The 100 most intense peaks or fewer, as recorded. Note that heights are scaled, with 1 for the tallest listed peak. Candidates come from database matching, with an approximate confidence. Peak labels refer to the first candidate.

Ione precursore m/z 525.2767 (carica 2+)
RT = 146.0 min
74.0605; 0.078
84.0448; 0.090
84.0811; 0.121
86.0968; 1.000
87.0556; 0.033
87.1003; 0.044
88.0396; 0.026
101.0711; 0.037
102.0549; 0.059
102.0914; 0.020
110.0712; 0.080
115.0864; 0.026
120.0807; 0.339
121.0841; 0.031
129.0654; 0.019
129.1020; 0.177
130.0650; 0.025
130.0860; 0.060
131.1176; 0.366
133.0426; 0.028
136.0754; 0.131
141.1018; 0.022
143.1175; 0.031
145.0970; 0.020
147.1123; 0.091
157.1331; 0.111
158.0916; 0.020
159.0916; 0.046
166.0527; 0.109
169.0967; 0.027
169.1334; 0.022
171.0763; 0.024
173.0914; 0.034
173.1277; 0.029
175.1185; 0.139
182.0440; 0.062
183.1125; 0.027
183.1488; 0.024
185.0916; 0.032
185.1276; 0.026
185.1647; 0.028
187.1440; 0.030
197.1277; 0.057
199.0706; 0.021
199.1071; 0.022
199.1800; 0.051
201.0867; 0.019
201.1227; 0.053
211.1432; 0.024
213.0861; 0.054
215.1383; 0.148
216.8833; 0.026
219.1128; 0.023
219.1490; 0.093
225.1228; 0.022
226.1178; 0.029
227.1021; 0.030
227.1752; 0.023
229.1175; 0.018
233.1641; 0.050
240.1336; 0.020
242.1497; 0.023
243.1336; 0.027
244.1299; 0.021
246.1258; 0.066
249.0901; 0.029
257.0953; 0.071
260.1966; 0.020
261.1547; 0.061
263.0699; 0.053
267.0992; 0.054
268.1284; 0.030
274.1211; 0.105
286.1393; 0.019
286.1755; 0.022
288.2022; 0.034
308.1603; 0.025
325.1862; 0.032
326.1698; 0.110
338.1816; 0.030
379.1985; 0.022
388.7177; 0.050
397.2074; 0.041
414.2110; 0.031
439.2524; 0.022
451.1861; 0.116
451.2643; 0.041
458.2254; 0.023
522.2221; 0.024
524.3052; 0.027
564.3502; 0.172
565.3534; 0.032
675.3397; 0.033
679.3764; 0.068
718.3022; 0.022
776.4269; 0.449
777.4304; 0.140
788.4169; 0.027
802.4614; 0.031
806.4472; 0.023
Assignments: 86.0968 (Imm-L/I) | 87.1003 (Imm-L/I M+1) | 88.0396 (Imm-D) | 133.0426 (Imm-C(cam)) | 136.0754 (Imm-Y) | 158.0916 (y1-NH3) | 175.1185 (y1) | 246.1258 (a2) | 274.1211 (b2) | 326.1698 (internal PDL) | 338.1816 (y2) | 388.7177 (y6 2+) | 439.2524 (internal PDLL) | 451.2643 (y3) | 564.3502 (y4) | 565.3534 (y4 M+1) | 679.3764 (y5) | 776.4269 (y6) | 777.4304 (y6 M+1)
Putative peptide: LC[Carbamidomethyl]PDLLYR - 99%
Formula: C47H76N12O13S | Monoisotopic mass: 1048.5376 Da | Source protein: Titin isoform X1 (ttn.2, A0AC58GHF7) | Neutral mass: 1048.539 Da | Residues whose order the peaks leave open: L1-C2

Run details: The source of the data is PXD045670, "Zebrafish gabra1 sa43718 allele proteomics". The sample comes from Danio rerio. Sample details: material: whole brain homogenate. Proteins were proteolysed with trypsin. Acquisition was done on Q Exactive.